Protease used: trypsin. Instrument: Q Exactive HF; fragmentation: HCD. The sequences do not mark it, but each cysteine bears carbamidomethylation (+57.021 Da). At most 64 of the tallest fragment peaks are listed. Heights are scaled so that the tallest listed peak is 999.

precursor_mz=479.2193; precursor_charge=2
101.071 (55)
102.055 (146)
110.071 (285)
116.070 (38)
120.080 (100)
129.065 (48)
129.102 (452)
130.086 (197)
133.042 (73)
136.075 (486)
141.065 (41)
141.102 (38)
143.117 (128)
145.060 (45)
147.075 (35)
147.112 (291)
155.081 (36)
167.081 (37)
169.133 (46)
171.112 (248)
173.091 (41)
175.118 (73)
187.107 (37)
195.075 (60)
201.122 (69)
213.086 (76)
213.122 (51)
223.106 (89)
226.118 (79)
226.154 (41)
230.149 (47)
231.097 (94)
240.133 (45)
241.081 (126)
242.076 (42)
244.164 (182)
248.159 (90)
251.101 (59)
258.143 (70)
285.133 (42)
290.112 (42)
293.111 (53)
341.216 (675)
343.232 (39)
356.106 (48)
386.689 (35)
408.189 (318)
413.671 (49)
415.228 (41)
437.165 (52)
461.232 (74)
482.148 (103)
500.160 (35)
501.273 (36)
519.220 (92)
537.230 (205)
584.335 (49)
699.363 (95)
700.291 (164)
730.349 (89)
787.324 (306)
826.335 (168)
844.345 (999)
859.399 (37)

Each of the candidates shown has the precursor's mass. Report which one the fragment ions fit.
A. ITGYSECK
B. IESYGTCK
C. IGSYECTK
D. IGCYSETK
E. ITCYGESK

C fits best. For the b and y ions, the match counts are 2 for A, 3 for B, 9 for C, 5 for D and 2 for E.

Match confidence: firm
Labelled peaks: 844.345 y7, 136.075 Imm-Y, 129.102 y1-H2O, 408.189 y3, 787.324 y6, 147.112 y1, 171.112 b2, 537.230 y4, 130.086 y1-NH3, 826.335 y7-H2O, 700.291 y5, 102.055 Imm-E, 143.117 a2, 519.220 y4-H2O, 248.159 y2, 223.106 SY-CO internal, 133.042 Imm-C(cam), 258.143 b3, 251.101 SY internal, 293.111 YE internal, 437.165 GSYE internal, 413.671 y7-H2O^2, 230.149 a3, 240.133 b3-H2O, 145.060 GS internal